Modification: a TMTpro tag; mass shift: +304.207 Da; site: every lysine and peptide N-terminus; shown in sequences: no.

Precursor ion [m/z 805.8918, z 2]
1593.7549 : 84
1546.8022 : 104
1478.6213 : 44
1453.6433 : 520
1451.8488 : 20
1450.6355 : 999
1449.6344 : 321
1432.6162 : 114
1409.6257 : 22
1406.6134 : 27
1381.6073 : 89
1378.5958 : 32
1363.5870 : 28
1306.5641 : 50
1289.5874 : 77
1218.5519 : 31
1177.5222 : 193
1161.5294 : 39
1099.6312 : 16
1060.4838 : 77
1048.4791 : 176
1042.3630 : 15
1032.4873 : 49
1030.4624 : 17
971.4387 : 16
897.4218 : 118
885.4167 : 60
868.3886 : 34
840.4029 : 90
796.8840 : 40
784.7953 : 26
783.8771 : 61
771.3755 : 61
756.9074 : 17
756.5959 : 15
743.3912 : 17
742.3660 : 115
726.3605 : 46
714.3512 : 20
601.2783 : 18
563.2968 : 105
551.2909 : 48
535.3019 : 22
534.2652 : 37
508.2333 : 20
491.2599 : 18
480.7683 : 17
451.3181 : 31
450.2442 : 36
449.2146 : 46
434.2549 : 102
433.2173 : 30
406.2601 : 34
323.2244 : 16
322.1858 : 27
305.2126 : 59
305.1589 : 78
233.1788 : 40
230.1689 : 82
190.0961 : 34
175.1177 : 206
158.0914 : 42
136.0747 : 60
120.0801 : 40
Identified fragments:
175.1177	y1
1177.5222	y10
1048.4791	y9
897.4218	b5
563.2968	b2
434.2549	b1
840.4029	b4
305.1589	y2-NH3
1060.4838	b6
1289.5874	b9
771.3755	y7
136.0747	imm Y
885.4167	y8
305.2126	whole tag
1032.4873	a6
551.2909	y5
726.3605	b3
158.0914	y1-NH3
120.0801	imm F
796.8840	p-H2O^2
1161.5294	b7
534.2652	y5-NH3
450.2442	y4
868.3886	y8-NH3
406.2601	a1
1218.5519	b8
433.2173	y4-NH3
322.1858	y2
535.3019	a2
714.3512	y6
1030.4624	y9-H2O
Peptide call: EEYNGYTGAFR
Reliability: 0.99
Alternative assignments: none close
Share of listed intensity explained: 40% | Bonds covered: 10 of 10 | Observed mass: 1609.769 Da

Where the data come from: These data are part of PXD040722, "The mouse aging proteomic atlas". The sample originates from Mus musculus. Recorded for this sample: strain: C57BL/6J; genotype: wild type; mixed in run: ages 6, 15, 24 and 30 months. The enzyme used for digestion was trypsin. Which instrument? Orbitrap Fusion Lumos.